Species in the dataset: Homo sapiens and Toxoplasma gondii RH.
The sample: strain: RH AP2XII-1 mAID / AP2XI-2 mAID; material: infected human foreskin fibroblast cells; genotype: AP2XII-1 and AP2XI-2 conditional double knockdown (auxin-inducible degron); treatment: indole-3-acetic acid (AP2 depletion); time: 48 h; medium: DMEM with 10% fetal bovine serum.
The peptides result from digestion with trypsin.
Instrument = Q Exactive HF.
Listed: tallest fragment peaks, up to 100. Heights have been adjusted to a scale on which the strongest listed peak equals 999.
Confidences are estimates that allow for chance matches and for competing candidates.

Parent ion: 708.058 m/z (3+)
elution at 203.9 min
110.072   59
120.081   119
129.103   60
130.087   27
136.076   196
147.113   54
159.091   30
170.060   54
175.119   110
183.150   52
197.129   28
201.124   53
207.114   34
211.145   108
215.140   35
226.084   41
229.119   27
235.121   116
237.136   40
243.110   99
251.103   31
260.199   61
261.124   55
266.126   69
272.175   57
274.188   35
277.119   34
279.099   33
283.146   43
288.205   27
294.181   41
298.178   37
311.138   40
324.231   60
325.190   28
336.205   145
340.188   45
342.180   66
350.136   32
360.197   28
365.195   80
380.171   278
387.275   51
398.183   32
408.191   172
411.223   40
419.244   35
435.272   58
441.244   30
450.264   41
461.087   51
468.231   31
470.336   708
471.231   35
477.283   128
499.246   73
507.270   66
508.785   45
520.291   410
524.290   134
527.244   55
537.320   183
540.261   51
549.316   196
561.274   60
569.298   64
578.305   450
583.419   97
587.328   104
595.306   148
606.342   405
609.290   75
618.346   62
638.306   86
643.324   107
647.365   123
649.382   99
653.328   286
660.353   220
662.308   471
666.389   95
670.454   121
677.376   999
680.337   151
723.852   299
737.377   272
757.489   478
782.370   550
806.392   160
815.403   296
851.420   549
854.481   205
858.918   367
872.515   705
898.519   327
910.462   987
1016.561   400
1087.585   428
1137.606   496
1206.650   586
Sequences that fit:
* NQVVHVPLEAYDSSLPLIK (0.99)
Chemical formula: C97H156N24O29 | Calculated mass: 2121.1470 Da | Backbone bonds with an ion: 14 of 18 | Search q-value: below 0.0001 | Taxon: Homo sapiens | Precursor neutral mass: 2121.152 Da | Stretches of unproven order: N1-Q2, P7-E9, P16-L17
Identified fragments:
- y1, 147.113
- y2, 260.199
- y4, 470.336
- y5, 583.419
- y6, 670.454
- y7, 757.489
- y8, 872.515
- b2, 243.110
- b3, 342.180
- b4, 441.244
- b5, 578.305
- b6, 677.376
- b9, 1016.561
- b9++, 508.785
- b10, 1087.585
- y1-H2O, 129.103
- y1-NH3, 130.087
- b2-NH3, 226.084
- b5-NH3, 561.274
- b6-NH3, 660.353
- a6, 649.382
- int SLP, 298.178
- int LPL, 324.231
- int VVH, 336.205
- int PLE, 340.188
- int AYD, 350.136
- int PLEA, 411.223
- int VVHV, 435.272
- H immonium, 110.072
- Y immonium, 136.076